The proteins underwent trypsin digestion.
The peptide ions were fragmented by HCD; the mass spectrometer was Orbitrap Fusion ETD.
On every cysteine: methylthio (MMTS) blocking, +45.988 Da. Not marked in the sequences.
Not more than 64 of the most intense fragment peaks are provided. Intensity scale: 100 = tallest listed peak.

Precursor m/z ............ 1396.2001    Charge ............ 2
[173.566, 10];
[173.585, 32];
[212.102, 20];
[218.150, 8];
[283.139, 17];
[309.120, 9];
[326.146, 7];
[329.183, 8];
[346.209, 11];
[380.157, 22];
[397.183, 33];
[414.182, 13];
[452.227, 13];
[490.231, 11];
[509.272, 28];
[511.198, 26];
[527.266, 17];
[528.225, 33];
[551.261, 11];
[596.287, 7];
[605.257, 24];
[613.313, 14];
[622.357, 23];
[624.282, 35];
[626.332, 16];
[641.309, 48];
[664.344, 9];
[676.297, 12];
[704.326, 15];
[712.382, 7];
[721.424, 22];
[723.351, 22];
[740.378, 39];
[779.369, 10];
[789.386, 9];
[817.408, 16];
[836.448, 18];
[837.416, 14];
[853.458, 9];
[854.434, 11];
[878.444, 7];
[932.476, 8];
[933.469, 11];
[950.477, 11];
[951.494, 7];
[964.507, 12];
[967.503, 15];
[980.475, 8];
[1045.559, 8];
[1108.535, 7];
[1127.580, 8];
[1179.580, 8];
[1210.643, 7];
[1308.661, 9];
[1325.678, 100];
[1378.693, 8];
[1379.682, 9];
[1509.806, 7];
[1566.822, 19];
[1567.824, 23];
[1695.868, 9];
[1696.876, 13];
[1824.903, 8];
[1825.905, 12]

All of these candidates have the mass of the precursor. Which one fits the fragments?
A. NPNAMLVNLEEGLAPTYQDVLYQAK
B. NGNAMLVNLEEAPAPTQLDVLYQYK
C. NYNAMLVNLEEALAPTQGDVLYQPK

A.

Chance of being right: 0.99
What each peak is: 218.150 y2; 346.209 y3; 509.272 y4; 622.357 y5; 721.424 y6; 836.448 y7; 964.507 y8; 1127.580 y9; 1325.678 y11; 1509.806 y13; 1566.822 y14; 1695.868 y15; 1824.903 y16; 212.102 b2; 326.146 b3; 397.183 b4; 528.225 b5; 641.309 b6; 740.378 b7; 967.503 b9; 329.183 y3-NH3; 1308.661 y11-NH3; 1379.682 y12-NH3; 309.120 b3-NH3; 380.157 b4-NH3; 511.198 b5-NH3; 624.282 b6-NH3; 723.351 b7-NH3; 950.477 b9-NH3; 613.313 a6; 712.382 a7; 283.139 int(PNA); 414.182 int(PNAM); 490.231 int(PTYQ); 527.266 int(PNAML); 605.257 int(PTYQD); 626.332 int(PNAMLV); 704.326 int(PTYQDV); 1567.824 y14 M+1; 1696.876 y15 M+1; 1825.905 y16 M+1